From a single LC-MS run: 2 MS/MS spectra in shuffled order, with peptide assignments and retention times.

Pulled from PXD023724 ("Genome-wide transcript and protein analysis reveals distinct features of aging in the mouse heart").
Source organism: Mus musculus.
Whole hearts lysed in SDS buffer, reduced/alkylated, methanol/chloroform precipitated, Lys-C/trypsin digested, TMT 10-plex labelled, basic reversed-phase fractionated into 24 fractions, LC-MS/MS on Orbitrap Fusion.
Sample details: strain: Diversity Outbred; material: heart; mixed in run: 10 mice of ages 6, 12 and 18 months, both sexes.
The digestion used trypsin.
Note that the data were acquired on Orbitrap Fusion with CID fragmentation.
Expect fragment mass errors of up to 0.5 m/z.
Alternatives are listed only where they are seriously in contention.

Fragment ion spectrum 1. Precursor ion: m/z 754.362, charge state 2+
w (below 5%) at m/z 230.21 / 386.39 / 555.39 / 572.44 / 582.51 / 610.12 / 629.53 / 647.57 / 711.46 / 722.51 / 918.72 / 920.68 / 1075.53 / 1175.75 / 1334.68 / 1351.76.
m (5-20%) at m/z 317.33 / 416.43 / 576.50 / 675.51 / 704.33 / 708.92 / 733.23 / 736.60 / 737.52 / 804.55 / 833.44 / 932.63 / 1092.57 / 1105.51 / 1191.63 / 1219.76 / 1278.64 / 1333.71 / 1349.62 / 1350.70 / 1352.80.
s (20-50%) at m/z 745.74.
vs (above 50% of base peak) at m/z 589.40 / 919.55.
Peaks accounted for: {"317.33": "b1", "386.39": "y3-NH3", "416.43": "b2", "572.44": "y4-NH3", "576.50": "b3", "589.40": "y4", "647.57": "a4", "675.51": "b4", "704.33": "y5", "745.74": "p-H2O^2+", "804.55": "b5", "833.44": "y6", "919.55": "b6", "920.68": "b6 isotope", "932.63": "y7", "1075.53": "y8-NH3", "1092.57": "y8", "1105.51": "b7", "1191.63": "y9", "1219.76": "b8", "1333.71": "b9", "1334.68": "b9 isotope"}
Proposed sequence: [TMT6plex]-SVC[Carbamidomethyl]VEDWNNR, probability 0.99
RT (min): 47.5

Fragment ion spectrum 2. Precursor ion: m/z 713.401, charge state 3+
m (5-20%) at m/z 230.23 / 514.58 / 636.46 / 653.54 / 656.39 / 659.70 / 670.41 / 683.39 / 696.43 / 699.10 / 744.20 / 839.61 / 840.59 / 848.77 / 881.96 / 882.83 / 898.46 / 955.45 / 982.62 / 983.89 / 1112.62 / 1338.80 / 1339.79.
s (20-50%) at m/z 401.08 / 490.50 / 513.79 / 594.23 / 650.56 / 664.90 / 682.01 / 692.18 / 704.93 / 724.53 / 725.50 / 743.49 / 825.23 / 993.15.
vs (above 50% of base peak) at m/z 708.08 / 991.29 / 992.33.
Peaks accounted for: {"401.08": "b3^2+", "490.50": "y2", "513.79": "b5^2+", "594.23": "b6^2+", "636.46": "y3-NH3", "650.56": "b7^2+", "653.54": "y3", "699.10": "b8-H2O^2+", "708.08": "b8^2+", "724.53": "y4", "725.50": "y4 isotope", "743.49": "b9^2+", "825.23": "b10^2+", "839.61": "y5", "840.59": "y5 isotope", "848.77": "y10^2+", "881.96": "b11^2+", "898.46": "y11^2+", "1112.62": "y7", "1338.80": "y9", "1339.79": "y9 isotope"}
Proposed sequence: [TMT6plex]-NVK[TMT6plex]PEC[Carbamidomethyl]LDAYNK[TMT6plex], probability 0.99
RT (min): 57.5